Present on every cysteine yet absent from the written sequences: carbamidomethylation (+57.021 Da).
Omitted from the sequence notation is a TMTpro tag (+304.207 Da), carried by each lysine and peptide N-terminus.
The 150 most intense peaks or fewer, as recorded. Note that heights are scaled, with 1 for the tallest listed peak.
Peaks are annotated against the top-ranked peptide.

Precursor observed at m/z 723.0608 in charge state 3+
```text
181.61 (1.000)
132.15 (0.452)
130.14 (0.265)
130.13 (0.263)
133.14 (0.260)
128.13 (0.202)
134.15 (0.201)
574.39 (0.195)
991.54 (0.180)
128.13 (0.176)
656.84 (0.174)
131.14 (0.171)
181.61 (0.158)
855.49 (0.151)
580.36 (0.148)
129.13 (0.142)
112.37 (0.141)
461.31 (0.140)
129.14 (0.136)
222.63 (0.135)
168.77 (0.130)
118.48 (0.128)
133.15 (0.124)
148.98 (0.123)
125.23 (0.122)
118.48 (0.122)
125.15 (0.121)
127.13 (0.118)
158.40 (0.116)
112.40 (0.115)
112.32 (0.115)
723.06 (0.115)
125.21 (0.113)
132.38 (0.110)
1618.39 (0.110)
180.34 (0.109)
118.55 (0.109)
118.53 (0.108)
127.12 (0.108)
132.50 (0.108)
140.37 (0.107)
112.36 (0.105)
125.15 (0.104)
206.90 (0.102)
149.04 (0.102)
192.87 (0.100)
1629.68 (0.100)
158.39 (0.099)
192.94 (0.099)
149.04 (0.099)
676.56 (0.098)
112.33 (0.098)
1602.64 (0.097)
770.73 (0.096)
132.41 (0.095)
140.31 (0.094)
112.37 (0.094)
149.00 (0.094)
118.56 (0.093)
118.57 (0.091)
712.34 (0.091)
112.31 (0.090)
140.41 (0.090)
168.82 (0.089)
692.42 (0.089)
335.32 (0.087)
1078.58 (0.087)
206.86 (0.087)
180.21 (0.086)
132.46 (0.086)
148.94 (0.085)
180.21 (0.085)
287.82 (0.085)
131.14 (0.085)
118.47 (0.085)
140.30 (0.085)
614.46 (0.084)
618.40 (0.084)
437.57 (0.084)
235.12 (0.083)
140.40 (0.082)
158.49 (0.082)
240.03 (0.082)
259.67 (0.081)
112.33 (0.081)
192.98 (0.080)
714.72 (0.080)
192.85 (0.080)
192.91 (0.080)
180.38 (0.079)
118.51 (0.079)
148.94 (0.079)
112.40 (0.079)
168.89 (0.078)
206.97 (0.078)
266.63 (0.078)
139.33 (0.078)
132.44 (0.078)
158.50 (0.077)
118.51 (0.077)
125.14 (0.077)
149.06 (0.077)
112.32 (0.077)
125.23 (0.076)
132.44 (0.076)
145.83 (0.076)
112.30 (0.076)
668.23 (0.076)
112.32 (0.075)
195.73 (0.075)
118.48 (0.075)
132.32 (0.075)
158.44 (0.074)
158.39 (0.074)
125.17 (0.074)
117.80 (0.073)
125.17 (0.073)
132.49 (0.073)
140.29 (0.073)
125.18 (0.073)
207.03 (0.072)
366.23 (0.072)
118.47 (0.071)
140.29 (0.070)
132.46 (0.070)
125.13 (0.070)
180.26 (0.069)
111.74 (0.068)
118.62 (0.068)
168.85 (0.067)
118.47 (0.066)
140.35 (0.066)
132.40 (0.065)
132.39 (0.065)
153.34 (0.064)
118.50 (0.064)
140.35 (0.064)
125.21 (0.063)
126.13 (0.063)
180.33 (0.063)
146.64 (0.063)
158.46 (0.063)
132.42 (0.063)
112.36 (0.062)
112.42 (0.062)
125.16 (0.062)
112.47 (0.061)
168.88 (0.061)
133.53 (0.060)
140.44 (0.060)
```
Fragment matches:
y2	580.36
y4	855.49
b2	461.31
b3	574.39
b7	991.54
b10^2	656.84
parent^3	723.06
tag reporter	126.13
tag reporter	127.12
tag reporter	127.13
tag reporter	128.13
tag reporter	128.13
tag reporter	129.13
tag reporter	129.14
tag reporter	130.13
tag reporter	130.14
tag reporter	131.14
tag reporter	131.14
tag reporter	132.15
tag reporter	133.14
tag reporter	133.15
tag reporter	134.15
Suggested sequence: GVLSSQDSPHFQEK (0.90)
Modifications: only the fixed ones
Chemical formula: C83[13C]14H153N21[15N]4O30
Explained intensity: 25%
Backbone bonds with an ion: 5 of 13
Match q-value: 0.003
Measured neutral mass: 2166.161 Da

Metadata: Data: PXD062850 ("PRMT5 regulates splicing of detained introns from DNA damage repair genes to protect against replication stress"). Species: Homo sapiens. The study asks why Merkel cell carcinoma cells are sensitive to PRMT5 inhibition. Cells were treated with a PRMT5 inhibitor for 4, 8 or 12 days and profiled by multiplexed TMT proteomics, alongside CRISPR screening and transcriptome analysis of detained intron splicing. Sample conditions: material: Merkel cell carcinoma cells. Protein digestion was performed with trypsin. MS2 spectra: HCD, acquired on Orbitrap Eclipse.